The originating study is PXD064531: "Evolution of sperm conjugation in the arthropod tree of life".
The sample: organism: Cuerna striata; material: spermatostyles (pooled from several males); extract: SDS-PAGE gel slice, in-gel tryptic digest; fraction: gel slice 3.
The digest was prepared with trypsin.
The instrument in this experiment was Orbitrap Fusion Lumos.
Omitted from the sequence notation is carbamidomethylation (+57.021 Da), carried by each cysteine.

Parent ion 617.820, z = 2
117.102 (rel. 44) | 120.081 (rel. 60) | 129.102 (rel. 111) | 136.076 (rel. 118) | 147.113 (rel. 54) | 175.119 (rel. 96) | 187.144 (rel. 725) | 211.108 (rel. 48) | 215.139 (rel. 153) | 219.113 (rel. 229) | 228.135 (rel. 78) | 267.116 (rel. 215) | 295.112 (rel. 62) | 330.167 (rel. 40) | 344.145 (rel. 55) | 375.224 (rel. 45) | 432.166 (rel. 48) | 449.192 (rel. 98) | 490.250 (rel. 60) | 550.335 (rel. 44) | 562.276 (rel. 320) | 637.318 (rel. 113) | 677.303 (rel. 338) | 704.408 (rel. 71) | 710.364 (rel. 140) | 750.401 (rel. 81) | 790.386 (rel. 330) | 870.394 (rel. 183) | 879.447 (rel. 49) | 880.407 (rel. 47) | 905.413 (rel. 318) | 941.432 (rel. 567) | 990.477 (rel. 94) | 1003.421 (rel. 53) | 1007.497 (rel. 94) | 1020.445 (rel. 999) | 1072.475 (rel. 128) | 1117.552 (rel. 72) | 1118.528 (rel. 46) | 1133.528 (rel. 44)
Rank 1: VQQEIFDVEK (90%)
Modified residues: none; Elemental formula: C55H87N13O19; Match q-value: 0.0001; Protein match: Tektin (g.23911, A0A1B6GN08); Measured neutral mass: 1233.625 Da
Annotated peaks: {"120.08": "imm. F", "129.10": "y1-H2O", "147.11": "y1", "211.11": "b2-NH3", "228.14": "b2", "375.22": "y3", "490.25": "y4", "637.32": "y5", "750.40": "y6", "879.45": "y7", "990.48": "y8-NH3", "1007.50": "y8", "1117.55": "y9-H2O", "1118.53": "y9-NH3"}
Likely co-fragmented peptide: TLDDLDINCR/2 at m/z 617.79, with y1 175.12, b2 215.14, b3 330.17, y3 449.19, y4 562.28, y5 677.30, y6 790.39, y7 905.41, y8 1020.45, y9 1133.53